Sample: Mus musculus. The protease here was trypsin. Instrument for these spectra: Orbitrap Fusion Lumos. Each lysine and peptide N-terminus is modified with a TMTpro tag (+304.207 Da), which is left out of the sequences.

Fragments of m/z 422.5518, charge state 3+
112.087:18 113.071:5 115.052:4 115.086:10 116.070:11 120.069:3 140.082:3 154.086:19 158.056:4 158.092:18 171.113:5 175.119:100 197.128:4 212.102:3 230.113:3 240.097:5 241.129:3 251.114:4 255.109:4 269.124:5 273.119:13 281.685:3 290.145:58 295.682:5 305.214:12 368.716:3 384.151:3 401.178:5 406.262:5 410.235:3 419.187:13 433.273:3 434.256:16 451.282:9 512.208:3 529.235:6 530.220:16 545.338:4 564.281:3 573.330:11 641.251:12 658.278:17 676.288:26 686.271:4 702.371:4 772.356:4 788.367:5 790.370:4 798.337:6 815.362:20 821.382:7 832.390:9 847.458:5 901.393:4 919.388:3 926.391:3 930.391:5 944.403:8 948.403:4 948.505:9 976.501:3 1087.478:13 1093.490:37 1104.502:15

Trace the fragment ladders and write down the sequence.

The precursor, m/z 422.5518 with charge state 3+, has neutral mass 1264.634 Da.

y series, read from the C-terminus, beginning at water plus a proton (19.018):
y1 175.119: +156.101 = R
y2 290.145: +115.026 = D
y3 419.187: +129.042 = E
y5 676.288: +257.101 = a mass that would fit A + W, or E + Q
y6 832.390: +156.102 = R
Last y ion to MH+: 433.25 = E with the terminal +304.21

b ions: N-terminus first, starting mass one proton (1.007):
b1 434.256: +433.249 = E with the terminal +304.21
b(n) 847.458: +413.202 = a gap (residues unknown)
b(n) 976.501: +129.043 = E
Gap between the last b ion and the whole peptide (MH+, less water): 271.13 = a mass that would fit D + R

From these steps alone: ER{257.101}EDR.

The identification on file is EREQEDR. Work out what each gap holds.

The gap of 257.101 is EQ, calculated 257.101.
Whole peptide: calculated 1264.633 Da, measured 1264.634.

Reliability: fairly confident, 95%
Peaks accounted for:
- 112.087: R-NH3 immonium
- 158.092: y1-NH3
- 175.119: y1
- 273.119: y2-NH3
- 290.145: y2
- 295.682: b2^2
- 305.214: whole tag
- 401.178: y3-H2O
- 406.262: a1
- 419.187: y3
- 434.256: b1
- 529.235: y4-H2O
- 530.220: y4-NH3
- 573.330: b2-NH3
- 658.278: y5-H2O
- 676.288: y5
- 702.371: b3-NH3
- 815.362: y6-NH3
- 832.390: y6
- 847.458: b4
- 948.505: a5
- 976.501: b5